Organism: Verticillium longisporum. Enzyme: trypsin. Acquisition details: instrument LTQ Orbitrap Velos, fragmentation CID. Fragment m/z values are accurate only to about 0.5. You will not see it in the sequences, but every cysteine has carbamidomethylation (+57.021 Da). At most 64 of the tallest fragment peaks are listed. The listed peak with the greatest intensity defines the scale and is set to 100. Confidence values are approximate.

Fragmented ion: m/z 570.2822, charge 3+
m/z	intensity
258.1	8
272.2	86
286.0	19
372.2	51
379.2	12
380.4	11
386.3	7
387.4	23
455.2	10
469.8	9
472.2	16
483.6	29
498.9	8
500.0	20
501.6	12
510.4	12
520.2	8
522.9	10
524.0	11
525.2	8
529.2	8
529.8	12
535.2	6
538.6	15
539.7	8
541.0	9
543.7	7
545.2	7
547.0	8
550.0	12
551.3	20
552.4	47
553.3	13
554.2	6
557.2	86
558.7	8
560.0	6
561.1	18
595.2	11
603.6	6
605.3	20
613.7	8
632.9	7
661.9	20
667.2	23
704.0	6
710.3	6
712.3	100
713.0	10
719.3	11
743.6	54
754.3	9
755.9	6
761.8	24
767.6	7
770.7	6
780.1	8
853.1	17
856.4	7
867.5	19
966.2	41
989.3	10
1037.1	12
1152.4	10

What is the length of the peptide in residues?
Its length is 15 residues.

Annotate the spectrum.
272.2 y2+ | 500.0 y4+ | 557.2 y5+ | 743.6 y6+ | 372.2 y6++ | 856.4 y7+ | 595.2 y10++ | 712.3 y12++ | 761.8 y13++ | 286.0 b3+ | 520.2 b5+ | 667.2 b6+ | 853.1 b8+ | 966.2 b9+ | 483.6 b9++ | 1152.4 b10+ | 605.3 b11++ | 661.9 b12++ | 719.3 b13++ | 767.6 b14++ | 455.2 y8-H2O++ | 710.3 b13-H2O++ | 258.1 a3+

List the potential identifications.
DAVYAFDAIWGIDPR (99%)

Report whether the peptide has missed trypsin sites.
No, none.

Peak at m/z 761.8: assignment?
m/z 761.8 is due to y13++, that is, the last 13 residues (VYAFDAIWGIDPR), charge 2+.